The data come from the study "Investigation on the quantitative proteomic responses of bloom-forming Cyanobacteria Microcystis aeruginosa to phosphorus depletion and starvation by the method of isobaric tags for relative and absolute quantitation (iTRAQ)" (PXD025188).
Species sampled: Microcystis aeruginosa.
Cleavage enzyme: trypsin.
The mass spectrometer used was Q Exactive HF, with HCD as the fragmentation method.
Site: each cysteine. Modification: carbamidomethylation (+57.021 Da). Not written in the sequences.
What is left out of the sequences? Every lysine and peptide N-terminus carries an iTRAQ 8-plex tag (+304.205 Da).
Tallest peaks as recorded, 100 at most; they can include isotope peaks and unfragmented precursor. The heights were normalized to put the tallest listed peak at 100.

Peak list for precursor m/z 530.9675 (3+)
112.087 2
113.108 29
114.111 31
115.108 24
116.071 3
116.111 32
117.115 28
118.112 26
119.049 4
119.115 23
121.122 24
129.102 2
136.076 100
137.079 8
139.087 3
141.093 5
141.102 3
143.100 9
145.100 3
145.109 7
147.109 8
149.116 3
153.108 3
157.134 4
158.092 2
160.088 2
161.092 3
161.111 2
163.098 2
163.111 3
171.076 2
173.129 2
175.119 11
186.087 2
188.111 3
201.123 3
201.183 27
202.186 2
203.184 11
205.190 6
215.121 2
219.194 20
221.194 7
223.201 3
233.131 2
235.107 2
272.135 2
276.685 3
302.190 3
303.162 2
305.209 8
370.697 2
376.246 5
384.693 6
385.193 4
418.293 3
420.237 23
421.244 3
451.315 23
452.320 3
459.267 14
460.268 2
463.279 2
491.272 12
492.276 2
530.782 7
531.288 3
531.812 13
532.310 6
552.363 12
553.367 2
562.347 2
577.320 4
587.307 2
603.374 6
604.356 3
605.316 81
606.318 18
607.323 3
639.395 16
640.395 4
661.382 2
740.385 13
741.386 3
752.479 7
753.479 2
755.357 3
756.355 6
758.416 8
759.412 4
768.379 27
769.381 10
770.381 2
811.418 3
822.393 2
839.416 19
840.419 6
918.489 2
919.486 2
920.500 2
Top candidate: DANYALSTK
How sure: 0.99
Also possible: none close
PTMs: only the fixed ones
Molecular formula: C56[13C]14H115N17[15N]2O22
Theoretical neutral mass: 1589.8874 Da
Bond coverage: 8 of 8
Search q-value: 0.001
Protein: peptidylprolyl isomerase (MAE_13090, B0JTU3)
Position in protein: 96-104
Order not fixed by the main ion series: none
Matched peaks: 113.11 reporter, 114.11 reporter, 115.11 reporter, 116.11 reporter, 117.12 reporter, 118.11 reporter, 119.12 reporter, 121.12 reporter, 136.08 imm(Y), 137.08 imm(Y)+i, 158.09 AN-CO internal, 173.13 LS-CO internal, 186.09 AN internal, 201.12 LS internal, 235.11 YA internal, 276.69 y2^2, 305.21 tag ion, 420.24 b1, 421.24 b1+i, 451.32 y1, 452.32 y1+i, 463.28 a2, 491.27 b2, 492.28 b2+i, 552.36 y2, 553.37 y2+i, 577.32 a3, 587.31 b3-H2O, 605.32 b3, 606.32 b3+i, 607.32 b3+2i, 639.40 y3, 640.40 y3+i, 740.39 a4, 741.39 a4+i, 752.48 y4, 753.48 y4+i, 768.38 b4, 769.38 b4+i, 770.38 b4+2i, 811.42 a5, 822.39 b5-NH3, 839.42 b5, 840.42 b5+i